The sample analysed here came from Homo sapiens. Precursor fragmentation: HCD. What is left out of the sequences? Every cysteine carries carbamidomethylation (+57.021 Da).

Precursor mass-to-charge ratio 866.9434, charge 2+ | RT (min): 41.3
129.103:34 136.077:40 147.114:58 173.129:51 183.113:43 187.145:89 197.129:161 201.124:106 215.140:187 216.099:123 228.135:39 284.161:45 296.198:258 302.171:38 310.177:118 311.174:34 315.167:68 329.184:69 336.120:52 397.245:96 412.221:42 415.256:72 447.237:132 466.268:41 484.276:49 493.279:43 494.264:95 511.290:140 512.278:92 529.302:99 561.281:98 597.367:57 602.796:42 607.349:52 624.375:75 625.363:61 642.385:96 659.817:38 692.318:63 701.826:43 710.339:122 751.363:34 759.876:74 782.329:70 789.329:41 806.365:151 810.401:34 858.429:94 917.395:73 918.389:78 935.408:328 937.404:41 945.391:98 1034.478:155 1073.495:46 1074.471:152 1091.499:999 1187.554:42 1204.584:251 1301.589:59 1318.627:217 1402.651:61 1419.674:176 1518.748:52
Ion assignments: 129.10 -> y1-H2O+; 136.08 -> imm(Y); 147.11 -> y1+; 173.13 -> int. TV-CO; 183.11 -> int. TV-H2O; 187.15 -> a2+; 197.13 -> b2-H2O+; 201.12 -> int. TV; 215.14 -> b2+; 216.10 -> int. TN; 228.14 -> int. NL; 284.16 -> int. TVT-H2O; 296.20 -> b3-H2O+; 302.17 -> int. TVT; 310.18 -> y2+; 311.17 -> int. TNL-H2O; 315.17 -> int. VTN; 329.18 -> int. TNL; 397.25 -> b4-H2O+; 415.26 -> b4+; 447.24 -> y3+; 511.29 -> b5-H2O+; 512.28 -> b5-NH3+; 529.30 -> b5+; 561.28 -> y4+; 602.80 -> y10++; 624.38 -> b6-H2O+; 625.36 -> b6-NH3+; 642.39 -> b6+; 659.82 -> y11++; 692.32 -> y5+; 701.83 -> y12-NH3++; 710.34 -> y12++; 751.36 -> y13-NH3++; 759.88 -> y13++; 806.37 -> y6+; 810.40 -> y14++; 858.43 -> precursor-NH3++; 917.40 -> y7-H2O+; 918.39 -> y7-NH3+; 935.41 -> y7+; 1034.48 -> y8+; 1073.50 -> y9-H2O+; 1074.47 -> y9-NH3+; 1091.50 -> y9+; 1187.55 -> y10-NH3+; 1204.58 -> y10+; 1301.59 -> y11-NH3+; 1318.63 -> y11+; 1402.65 -> y12-NH3+; 1419.67 -> y12+; 1518.75 -> y13+
Peptide: LTVTNLGVENMNHYK (prob. 0.99)
Mods: none | Precursor error: +6.3 ppm | Explained intensity: 90% | Bonds covered: 14 of 14 | From protein: Tyrosine-protein phosphatase non-receptor type 9 (PTPN9, P43378) | Precursor neutral mass: 1731.872 Da